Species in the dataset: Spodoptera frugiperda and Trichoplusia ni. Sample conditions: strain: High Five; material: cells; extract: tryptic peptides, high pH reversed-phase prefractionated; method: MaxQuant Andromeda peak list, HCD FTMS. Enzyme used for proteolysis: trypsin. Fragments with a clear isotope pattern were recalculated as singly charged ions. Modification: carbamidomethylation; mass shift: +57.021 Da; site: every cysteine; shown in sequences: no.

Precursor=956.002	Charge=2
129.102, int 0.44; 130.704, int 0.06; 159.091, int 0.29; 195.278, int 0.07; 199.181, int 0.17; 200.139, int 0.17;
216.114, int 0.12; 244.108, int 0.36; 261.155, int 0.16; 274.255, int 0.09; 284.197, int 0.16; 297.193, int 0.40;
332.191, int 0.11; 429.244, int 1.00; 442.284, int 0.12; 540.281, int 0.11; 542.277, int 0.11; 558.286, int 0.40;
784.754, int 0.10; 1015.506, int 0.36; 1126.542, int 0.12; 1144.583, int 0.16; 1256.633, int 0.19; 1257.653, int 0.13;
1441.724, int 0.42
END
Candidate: LIGWGQIQGGETIEPAKN - highly likely, 90%
PTMs: none; Share of listed intensity explained: 78%; Order not shown by the fragments: L1-G3, G5-Q6, I7-Q8, G9-I13, K17-N18
Fragment matches:
159.091  imm(W)
199.181  a2
200.139  internal AK
216.114  internal GW-CO
244.108  internal GW
261.155  y2
284.197  b3
297.193  internal PAK
332.191  y3
429.244  y4
540.281  y5-H2O
558.286  y5
1015.506  y10
1126.542  y11-NH3
1256.633  y12
1441.724  y14